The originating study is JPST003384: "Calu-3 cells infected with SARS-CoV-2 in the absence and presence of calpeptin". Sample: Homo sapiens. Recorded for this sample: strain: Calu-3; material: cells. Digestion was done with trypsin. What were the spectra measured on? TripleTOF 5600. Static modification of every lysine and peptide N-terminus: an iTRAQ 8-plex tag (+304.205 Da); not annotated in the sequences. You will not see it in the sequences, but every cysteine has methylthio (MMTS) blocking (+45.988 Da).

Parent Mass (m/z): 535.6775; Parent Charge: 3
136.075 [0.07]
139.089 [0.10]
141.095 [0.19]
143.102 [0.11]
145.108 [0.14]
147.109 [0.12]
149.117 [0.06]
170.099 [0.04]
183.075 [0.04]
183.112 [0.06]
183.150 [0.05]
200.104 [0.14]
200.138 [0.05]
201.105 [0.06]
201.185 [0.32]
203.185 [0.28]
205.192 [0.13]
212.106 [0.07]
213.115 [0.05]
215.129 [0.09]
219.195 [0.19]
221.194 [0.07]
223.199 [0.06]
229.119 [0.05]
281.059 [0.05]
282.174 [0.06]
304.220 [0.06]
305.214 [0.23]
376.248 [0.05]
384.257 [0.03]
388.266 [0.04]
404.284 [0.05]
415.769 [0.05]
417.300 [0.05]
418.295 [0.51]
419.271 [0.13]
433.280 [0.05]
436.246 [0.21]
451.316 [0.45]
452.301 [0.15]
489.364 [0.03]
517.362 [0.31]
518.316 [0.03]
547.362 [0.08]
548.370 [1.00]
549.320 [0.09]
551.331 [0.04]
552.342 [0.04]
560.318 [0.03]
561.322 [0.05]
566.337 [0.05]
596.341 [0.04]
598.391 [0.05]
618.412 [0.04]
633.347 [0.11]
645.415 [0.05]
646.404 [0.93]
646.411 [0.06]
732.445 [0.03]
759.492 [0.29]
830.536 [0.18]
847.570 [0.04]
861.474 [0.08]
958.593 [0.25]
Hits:
- LVEIAQVPK (high, 99%)
PTMs: only the fixed ones
Explained intensity: 39%
Protein match: UTP--glucose-1-phosphate uridylyltransferase (UGP2, Q16851)
Residues: 304-312
Residues the ladder does not order: none
Annotated peaks: cleaved tag 305.214; b1 418.295; y1 451.316; a2 489.364; b2 517.362; y2 548.370; a3 618.412; b3 646.411; b4 759.492; b5 830.536; b6 958.593